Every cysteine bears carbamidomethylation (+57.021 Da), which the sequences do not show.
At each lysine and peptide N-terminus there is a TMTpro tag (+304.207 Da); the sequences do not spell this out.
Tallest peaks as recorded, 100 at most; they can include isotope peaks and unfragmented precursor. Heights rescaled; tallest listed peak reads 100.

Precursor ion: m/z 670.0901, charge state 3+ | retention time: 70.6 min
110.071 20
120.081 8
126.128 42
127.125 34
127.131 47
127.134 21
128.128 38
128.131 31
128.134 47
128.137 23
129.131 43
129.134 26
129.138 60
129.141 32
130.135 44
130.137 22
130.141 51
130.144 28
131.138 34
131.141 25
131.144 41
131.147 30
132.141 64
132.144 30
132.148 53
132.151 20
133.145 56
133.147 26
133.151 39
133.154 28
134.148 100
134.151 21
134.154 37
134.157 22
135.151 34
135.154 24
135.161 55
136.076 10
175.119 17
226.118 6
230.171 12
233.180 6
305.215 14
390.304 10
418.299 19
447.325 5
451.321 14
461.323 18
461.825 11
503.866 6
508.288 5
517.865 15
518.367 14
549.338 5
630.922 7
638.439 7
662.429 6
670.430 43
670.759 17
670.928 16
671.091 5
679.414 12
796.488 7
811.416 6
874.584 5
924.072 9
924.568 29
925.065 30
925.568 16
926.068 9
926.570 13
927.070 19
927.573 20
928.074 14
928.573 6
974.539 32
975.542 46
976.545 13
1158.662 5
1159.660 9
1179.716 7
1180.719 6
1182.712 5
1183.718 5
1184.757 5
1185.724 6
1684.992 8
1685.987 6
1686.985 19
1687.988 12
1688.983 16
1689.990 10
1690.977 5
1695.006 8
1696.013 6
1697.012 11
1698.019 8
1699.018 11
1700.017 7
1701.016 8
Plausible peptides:
1. IKAIPQLQGYLR (prob. 0.99)
Elemental formula: C81[13C]14H160N20[15N]4O22; Calculated monoisotopic mass: 2007.2490 Da; Precursor mass error: -0.3 ppm; Matched intensity: 71%; Cleavages seen: 6 of 11; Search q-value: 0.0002; Source protein: Large ribosomal subunit protein eL6 (RPL6, Q02878); Position in protein: 261-272; Species: Homo sapiens; Order not shown by the fragments: P5-Q8, G9-L11
Identified fragments: [(126.128, "tag reporter"), (127.125, "tag reporter"), (127.131, "tag reporter"), (127.134, "tag reporter"), (128.128, "tag reporter"), (128.131, "tag reporter"), (128.134, "tag reporter"), (128.137, "tag reporter"), (129.131, "tag reporter"), (129.134, "tag reporter"), (129.138, "tag reporter"), (129.141, "tag reporter"), (130.135, "tag reporter"), (130.137, "tag reporter"), (130.141, "tag reporter"), (130.144, "tag reporter"), (131.138, "tag reporter"), (131.141, "tag reporter"), (131.144, "tag reporter"), (131.147, "tag reporter"), (132.141, "tag reporter"), (132.144, "tag reporter"), (132.148, "tag reporter"), (132.151, "tag reporter"), (133.145, "tag reporter"), (133.147, "tag reporter"), (133.151, "tag reporter"), (133.154, "tag reporter"), (134.148, "tag reporter"), (134.151, "tag reporter"), (134.154, "tag reporter"), (134.157, "tag reporter"), (135.151, "tag reporter"), (135.154, "tag reporter"), (135.161, "tag reporter"), (136.076, "imm. Y"), (175.119, "y1"), (305.215, "cleaved tag"), (390.304, "a1"), (418.299, "b1"), (461.323, "b3^2"), (461.825, "b3^2 iso1"), (508.288, "y4"), (517.865, "b4^2"), (518.367, "b4^2 iso1"), (974.539, "y8"), (1158.662, "y10")]

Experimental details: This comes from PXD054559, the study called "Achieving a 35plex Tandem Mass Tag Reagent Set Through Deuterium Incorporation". Sample organism: Homo sapiens. Sample conditions: material: cells. The peptides result from digestion with trypsin. Fragmentation: HCD.